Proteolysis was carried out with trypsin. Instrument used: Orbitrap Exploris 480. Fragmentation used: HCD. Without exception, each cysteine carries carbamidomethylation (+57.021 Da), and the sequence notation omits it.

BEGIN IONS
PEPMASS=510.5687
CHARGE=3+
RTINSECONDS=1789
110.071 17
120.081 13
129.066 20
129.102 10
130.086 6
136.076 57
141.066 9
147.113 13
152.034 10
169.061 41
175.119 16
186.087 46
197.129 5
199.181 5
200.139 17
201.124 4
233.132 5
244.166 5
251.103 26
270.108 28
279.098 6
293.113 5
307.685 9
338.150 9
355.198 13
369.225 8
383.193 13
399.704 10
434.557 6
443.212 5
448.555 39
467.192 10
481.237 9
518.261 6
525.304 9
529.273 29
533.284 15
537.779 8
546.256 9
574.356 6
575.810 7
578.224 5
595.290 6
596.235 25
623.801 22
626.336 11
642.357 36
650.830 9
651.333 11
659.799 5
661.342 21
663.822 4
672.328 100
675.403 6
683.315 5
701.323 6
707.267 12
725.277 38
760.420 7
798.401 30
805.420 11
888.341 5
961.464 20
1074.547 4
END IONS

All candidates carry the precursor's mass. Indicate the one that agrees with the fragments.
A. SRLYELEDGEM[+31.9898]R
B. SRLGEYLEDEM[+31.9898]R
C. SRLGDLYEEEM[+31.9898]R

C - SRLGDLYEEEM[+31.9898]R.

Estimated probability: 0.90
Labelled peaks: 175.12: y1+ +R, 338.15: y2+ +M[+31.9898], 467.19: y3+ +E, 596.24: y4+ +E, 725.28: y5+ +E, 888.34: y6+ +Y, 529.27: b5+, 642.36: b6+ +L, 805.42: b7+ +Y, 578.22: y4-H2O+, 707.27: y5-H2O+, 136.08: Y immonium